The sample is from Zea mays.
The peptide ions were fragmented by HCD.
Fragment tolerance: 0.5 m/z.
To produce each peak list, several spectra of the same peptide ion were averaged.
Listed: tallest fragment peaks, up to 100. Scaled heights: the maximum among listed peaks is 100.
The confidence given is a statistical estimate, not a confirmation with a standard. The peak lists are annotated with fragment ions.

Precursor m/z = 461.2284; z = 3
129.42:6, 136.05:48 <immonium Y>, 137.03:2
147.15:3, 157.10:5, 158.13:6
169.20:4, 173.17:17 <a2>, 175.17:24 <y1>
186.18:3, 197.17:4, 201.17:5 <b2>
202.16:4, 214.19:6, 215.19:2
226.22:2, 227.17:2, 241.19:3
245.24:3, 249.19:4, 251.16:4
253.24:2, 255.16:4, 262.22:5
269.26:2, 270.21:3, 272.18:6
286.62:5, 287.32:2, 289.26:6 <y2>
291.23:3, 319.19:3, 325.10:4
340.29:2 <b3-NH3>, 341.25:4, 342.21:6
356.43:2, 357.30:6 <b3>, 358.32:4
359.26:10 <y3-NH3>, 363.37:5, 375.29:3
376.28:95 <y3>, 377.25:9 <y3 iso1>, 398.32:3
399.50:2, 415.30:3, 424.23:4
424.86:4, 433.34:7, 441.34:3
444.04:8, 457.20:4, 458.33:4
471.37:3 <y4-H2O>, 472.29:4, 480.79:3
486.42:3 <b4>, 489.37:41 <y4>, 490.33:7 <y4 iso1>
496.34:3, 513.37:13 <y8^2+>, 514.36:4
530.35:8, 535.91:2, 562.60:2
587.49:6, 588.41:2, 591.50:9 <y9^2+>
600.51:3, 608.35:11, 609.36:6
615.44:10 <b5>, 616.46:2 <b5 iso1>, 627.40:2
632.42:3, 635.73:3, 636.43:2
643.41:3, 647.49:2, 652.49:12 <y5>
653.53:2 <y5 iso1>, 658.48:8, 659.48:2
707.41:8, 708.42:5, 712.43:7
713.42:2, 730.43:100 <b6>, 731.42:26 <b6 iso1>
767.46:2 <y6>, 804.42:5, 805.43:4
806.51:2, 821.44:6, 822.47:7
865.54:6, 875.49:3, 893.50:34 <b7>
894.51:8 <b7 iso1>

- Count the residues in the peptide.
  Residue count: 11.

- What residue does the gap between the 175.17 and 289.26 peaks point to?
  That is a gap of 114.09, so it matches asparagine (N) (residue mass 114.04).

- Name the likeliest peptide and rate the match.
  1. SLREEDYISNR (prob. 0.99)